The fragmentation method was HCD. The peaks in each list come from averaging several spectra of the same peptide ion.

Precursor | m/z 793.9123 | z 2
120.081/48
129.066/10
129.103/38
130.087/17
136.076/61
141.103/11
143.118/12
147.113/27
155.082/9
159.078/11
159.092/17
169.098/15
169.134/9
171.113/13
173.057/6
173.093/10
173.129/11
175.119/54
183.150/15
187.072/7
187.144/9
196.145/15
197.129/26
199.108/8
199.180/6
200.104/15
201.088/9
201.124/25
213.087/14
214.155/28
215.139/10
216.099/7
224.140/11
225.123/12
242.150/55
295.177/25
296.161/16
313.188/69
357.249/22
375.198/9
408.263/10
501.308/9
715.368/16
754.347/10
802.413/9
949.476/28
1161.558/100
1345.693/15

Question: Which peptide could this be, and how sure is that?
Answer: QLALPDFSPLSQDR
Posterior probability: 0.99

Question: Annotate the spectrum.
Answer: y1 +R = 175.119, y6 = 715.368, y7 +S = 802.413, y8 +F = 949.476, y10 +PD = 1161.558, b2 +QL = 242.150, b3 +A = 313.188, b2-H2O = 224.140, b2-NH3 = 225.123, b3-H2O = 295.177, b3-NH3 = 296.161, b4-H2O = 408.263, a2 = 214.155, int. LS-CO = 173.129, int. LS = 201.124, int. PD = 213.087, int. SQ = 216.099, F immonium = 120.081

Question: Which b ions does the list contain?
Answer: b2 and b3.